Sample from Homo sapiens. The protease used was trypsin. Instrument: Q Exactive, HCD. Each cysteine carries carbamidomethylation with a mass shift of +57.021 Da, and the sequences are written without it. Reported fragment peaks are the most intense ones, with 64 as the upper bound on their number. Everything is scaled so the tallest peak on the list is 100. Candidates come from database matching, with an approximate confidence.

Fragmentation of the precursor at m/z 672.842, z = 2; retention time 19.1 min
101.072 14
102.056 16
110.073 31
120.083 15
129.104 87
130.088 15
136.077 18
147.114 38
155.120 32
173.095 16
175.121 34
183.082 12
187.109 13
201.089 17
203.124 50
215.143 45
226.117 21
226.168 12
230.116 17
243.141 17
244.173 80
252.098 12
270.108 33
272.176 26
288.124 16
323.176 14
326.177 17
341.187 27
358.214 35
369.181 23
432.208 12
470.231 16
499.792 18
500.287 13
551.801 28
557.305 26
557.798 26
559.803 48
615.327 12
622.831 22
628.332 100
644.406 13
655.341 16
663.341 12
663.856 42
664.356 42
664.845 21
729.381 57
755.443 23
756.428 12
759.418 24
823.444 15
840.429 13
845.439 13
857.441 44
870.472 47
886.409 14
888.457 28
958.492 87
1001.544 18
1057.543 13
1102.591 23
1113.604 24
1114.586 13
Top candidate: EASVTQTPVCPR [0.99]
Chemical formula: C55H93N17O20S
Intensity explained: 30%
Backbone bonds with an ion: 9 of 11
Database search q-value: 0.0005
Measured neutral mass: 1343.669 Da
Specificity: one end was not made by the enzyme
Order not shown by the fragments: E1-A2, P8-V9
Annotated peaks: {"y1": 175.121, "y2": 272.176, "y3": 432.208, "y5": 628.332, "y6": 729.381, "y7": 857.441, "y8": 958.492, "b2": 201.089, "b3": 288.124, "b2-H2O": 183.082, "b3-H2O": 270.108, "b4-H2O": 369.181, "b5-H2O": 470.231, "a1": 102.056, "a2": 173.095, "imm Q": 101.072}